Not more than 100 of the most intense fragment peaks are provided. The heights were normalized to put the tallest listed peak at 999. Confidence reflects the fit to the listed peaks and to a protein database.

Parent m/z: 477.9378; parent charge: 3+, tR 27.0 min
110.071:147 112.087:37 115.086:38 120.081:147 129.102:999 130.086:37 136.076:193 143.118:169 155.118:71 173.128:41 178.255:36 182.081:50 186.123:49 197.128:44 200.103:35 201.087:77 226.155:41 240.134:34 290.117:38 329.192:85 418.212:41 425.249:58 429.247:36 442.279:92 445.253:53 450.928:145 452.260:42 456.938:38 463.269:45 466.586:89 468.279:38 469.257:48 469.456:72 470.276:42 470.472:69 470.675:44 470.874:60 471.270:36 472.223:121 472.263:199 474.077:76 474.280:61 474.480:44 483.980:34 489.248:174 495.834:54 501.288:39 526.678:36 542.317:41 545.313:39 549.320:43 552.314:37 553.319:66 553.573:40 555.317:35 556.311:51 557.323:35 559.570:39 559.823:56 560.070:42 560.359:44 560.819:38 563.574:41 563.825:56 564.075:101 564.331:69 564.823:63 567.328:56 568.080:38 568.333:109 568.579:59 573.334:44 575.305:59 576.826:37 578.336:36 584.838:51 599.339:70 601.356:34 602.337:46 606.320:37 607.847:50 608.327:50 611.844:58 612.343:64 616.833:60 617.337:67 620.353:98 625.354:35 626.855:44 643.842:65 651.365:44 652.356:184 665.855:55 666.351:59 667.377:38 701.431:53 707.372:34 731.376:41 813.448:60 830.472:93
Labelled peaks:
* 573.334 = y5
* 701.431 = y6
* 830.472 = y7
* 616.833 = y11^2+
* 652.356 = y12^2+
* 418.212 = b4
* 489.248 = b5
* 602.337 = b6
* 731.376 = b7
* 607.847 = b11^2+
* 200.103 = y2-H2O
* 201.087 = y2-NH3
* 556.311 = y5-NH3
* 813.448 = y7-NH3
* 584.838 = y11-CH4SO^2+
* 608.327 = y11-NH3^2+
* 620.353 = y12-CH4SO^2+
* 643.842 = y12-NH3^2+
* 425.249 = b5-CH4SO
* 472.223 = b5-NH3
* 667.377 = b7-CH4SO
* 542.317 = b10-NH3^2+
* 599.339 = b11-NH3^2+
* 472.263 = precursor-NH3^3+
* 290.117 = int. AAM(+15.99)
* 617.337 = y11^2+ isotope
Top hit: KAAM(+15.99)ALEKKLNQA - 0.99
Modified residues: oxidation on M4
Bonds covered: 8 of 12
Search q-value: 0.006
Species: Homo sapiens
Neutral mass: 1430.792 Da

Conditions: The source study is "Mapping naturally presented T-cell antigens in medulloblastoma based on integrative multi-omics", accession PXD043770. In terms of species, the sample is from Homo sapiens. Recorded for this sample: material: brain tumor tissue; clinical group: medulloblastoma; extract: HLA class II immunoprecipitation (Tü39 and L243). Was there a digestion step? No, the peptides were measured without protease treatment. Run on Orbitrap Fusion Lumos, fragmented with HCD.